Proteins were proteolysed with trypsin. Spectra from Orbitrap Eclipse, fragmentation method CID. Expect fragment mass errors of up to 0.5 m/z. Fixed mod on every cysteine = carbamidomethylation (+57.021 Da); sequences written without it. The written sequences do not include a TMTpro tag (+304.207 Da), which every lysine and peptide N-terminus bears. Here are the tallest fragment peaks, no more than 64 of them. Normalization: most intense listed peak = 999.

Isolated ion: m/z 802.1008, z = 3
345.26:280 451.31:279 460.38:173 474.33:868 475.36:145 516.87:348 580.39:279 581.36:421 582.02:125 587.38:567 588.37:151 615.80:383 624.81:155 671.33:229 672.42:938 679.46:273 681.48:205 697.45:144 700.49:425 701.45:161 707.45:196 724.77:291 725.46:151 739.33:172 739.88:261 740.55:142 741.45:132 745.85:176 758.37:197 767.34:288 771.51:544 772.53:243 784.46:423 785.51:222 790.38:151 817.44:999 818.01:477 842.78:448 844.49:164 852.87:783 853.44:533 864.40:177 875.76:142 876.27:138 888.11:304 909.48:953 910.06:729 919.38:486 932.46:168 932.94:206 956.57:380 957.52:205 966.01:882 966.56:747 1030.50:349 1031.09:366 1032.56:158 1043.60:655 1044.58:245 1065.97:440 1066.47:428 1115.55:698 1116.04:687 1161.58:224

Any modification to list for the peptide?
No reportable modification.

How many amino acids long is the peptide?
The peptide has 20 residues.

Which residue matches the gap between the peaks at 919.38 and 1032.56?
Taking the difference yields 113.18, in agreement with leucine or isoleucine (L/I), residue mass 113.08.

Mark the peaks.
817.44,b13²⁺
909.48,b15²⁺
672.42,b10-H2O²⁺
966.01,b16²⁺
474.33,y4
852.87,b14²⁺
1115.55,b19²⁺
1043.60,y10
587.38,y5
771.51,y7
919.38,b6
1065.97,b18²⁺
700.49,y6
956.57,y9
1030.50,b17²⁺
724.77,b11²⁺
345.26,y3
1044.58,y10 iso1
772.53,y7 iso1
1161.58,b8
681.48,b10²⁺
957.52,y9 iso1
701.45,y6 iso1
1032.56,b7
588.37,y5 iso1
475.36,y4 iso1

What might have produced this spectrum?
SPEDSVLESLSNAALLEAVR [very strong]

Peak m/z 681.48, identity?
m/z: 681.48 | Ion: b10²⁺ | Description: the first 10 residues (SPEDSVLESL), charge 2+

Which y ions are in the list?
y3, y4, y5, y6, y7, y9 and y10.

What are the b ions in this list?
b6, b7, b8, b10, b11, b13, b14, b15, b16, b17, b18 and b19.